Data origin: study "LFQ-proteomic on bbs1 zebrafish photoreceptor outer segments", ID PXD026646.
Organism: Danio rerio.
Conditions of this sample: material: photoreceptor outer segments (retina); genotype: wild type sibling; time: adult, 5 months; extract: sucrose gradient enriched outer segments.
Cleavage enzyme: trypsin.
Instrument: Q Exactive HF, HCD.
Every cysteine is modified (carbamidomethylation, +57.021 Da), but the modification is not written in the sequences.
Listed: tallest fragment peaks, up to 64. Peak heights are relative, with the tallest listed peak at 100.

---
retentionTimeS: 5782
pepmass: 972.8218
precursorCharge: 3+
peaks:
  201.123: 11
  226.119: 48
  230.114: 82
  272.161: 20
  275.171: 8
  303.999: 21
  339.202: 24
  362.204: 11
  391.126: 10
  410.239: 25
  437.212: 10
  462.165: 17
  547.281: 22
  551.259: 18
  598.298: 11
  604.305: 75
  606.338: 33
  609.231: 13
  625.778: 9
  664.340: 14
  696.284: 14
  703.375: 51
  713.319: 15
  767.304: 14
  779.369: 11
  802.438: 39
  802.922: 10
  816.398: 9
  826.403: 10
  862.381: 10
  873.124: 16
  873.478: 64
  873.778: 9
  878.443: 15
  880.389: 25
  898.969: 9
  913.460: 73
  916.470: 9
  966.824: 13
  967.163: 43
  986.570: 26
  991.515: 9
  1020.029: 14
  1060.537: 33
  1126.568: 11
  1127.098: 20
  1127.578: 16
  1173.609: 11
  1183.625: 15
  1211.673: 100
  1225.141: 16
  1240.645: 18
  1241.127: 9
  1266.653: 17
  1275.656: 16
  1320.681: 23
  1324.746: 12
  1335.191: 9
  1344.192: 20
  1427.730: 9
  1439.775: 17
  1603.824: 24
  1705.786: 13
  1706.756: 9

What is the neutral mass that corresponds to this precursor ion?
Neutral mass = 3 × (m/z − 1.00728) = 2915.444 Da.

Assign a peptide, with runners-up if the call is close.
M(+15.99)QDAFSAIGQNANLDLPQIAVVGGQSAGK
Match confidence: firm, 99%

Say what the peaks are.
226.119 = internal PQ | 272.161 = internal SAI | 275.171 = y3 | 339.202 = internal LPQ | 362.204 = y4 | 391.126 = b3 | 410.239 = internal PQIA | 462.165 = b4 | 547.281 = y6 | 604.305 = y7 | 606.338 = y13++ | 609.231 = b5 | 703.375 = y8 | 767.304 = b7 | 802.438 = y9 | 862.381 = b8-H2O | 873.478 = y10 | 880.389 = b8 | 966.824 = precursor-H2O+++ | 967.163 = precursor-NH3+++ | 986.570 = y11 | 1211.673 = y13 | 1324.746 = y14 | 1439.775 = y15 | 1705.786 = b16